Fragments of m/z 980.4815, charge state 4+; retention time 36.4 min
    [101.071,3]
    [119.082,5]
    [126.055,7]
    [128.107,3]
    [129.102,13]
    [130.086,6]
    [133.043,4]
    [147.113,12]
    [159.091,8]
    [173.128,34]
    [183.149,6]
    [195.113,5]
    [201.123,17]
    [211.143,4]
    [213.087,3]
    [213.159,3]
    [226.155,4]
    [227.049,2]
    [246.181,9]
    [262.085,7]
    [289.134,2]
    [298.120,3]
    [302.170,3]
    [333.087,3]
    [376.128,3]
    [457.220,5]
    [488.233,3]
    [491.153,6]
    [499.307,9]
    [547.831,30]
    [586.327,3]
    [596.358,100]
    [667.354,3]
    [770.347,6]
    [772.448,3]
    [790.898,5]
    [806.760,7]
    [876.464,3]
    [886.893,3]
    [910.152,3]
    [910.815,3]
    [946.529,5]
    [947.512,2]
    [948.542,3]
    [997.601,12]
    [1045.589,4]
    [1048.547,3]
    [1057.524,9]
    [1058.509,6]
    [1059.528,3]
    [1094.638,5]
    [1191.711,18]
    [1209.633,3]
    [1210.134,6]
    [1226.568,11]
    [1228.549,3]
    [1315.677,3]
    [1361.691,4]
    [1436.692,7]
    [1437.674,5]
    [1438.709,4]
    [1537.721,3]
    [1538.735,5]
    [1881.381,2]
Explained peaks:
* 147.113 = y1 +K
* 246.181 = y2 +V
* 772.448 = y7
* 997.601 = y9 +PK
* 499.307 = y9(2+)
* 1094.638 = y10 +P
* 547.831 = y10(2+)
* 1191.711 = y11 +P
* 596.358 = y11(2+)
* 876.464 = y24(3+)
* 910.152 = y25(3+) +T
* 201.123 = b2 +TV
* 302.170 = b3 +T
* 129.102 = y1-H2O
* 130.086 = y1-NH3
* 173.128 = a2
* 183.149 = internal PL-CO
* 195.113 = internal PP
* 211.143 = internal PL
* 213.087 = internal DP
* 213.159 = internal VI
* 226.155 = internal KP
* 262.085 = internal TC(cam)
* 289.134 = internal C(cam)K
* 376.128 = internal TC(cam)N
* 457.220 = internal PAC(cam)K
* 491.153 = internal TC(cam)ND
* 667.354 = internal PLPAC(cam)K
* 101.071 = immonium Q
* 133.043 = immonium C(cam)
* 159.091 = immonium W
Proposed peptide: TVTC(cam)NDGEWQTPLPAC(cam)KPQGVIC(cam)DPPPKVENAIVK, 90%
Formula: C170H272N46O54S3; Calculated mass: 3917.9114 Da; Mass error: -3.7 ppm; Intensity explained: 70%; Cleavages seen: 10 of 34; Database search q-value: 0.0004; Protein match: Complement factor H (LOC106595673, A0ABM3CBC1); Protein positions: 558-592

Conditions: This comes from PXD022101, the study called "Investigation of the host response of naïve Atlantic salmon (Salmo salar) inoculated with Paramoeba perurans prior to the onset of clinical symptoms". Biological source: Salmo salar. The sample: material: blood serum. Protease for the digest: trypsin. Instrument: Q Exactive, HCD.